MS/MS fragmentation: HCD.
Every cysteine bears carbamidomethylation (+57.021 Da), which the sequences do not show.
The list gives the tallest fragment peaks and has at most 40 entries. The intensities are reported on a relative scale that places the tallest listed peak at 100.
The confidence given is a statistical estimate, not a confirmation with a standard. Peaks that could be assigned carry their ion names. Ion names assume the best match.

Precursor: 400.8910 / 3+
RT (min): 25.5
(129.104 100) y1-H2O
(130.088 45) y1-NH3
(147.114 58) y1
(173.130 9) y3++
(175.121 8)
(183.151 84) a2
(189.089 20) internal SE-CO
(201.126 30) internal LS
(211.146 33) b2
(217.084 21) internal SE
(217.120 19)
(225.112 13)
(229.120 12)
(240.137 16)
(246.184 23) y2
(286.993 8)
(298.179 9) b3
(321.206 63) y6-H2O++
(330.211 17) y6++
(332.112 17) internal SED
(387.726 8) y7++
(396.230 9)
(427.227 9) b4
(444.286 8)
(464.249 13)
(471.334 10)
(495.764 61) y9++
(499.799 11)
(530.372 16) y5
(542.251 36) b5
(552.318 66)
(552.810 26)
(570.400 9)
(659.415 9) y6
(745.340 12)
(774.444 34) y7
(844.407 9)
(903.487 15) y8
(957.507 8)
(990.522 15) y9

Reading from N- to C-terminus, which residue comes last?
Residue: lysine (K).

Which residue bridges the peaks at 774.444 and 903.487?
With a residue mass of 129.043, glutamate (E) matches the gap of 129.043.

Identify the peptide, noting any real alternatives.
{"PLSEDEKGVVK": 0.99}

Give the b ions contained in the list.
b2, b3, b4 and b5.